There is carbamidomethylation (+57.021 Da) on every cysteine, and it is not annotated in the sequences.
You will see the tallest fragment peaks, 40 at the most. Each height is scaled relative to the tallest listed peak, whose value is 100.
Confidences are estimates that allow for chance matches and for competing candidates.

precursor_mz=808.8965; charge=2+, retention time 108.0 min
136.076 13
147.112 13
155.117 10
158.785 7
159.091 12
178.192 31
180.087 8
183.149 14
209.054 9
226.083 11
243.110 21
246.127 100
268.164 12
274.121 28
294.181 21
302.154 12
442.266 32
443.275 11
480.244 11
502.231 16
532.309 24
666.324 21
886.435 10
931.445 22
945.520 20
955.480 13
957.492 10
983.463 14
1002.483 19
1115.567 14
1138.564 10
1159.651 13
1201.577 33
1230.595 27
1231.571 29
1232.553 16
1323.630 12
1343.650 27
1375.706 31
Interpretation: CILDLAHQWGEFK (firm)
Modified residues: only the fixed ones
Matched intensity: 45%
Species: Homo sapiens
Residues whose order the peaks leave open: C1-I2, H7-Q8, G10-E11
Assigned peaks: 246.127 [a2+], 274.121 [b2+], 1343.650 [y11+], 1230.595 [y10+], 931.445 [y7+], 666.324 [y5+], 294.181 [y2+], 1002.483 [y8+], 502.231 [b4+], 1115.567 [y9+], 147.112 [y1+], 1323.630 [b11+], 159.091 [imm W], 480.244 [y4+]

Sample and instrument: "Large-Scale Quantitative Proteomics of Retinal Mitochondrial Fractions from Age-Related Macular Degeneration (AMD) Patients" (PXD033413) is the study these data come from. Derived from Homo sapiens. Sample details: material: retinal pigment epithelium, organelle-enriched fraction; clinical group: no AMD (Minnesota Grading System stage 1). Digestion was done with trypsin. Instrument | Orbitrap Fusion Lumos.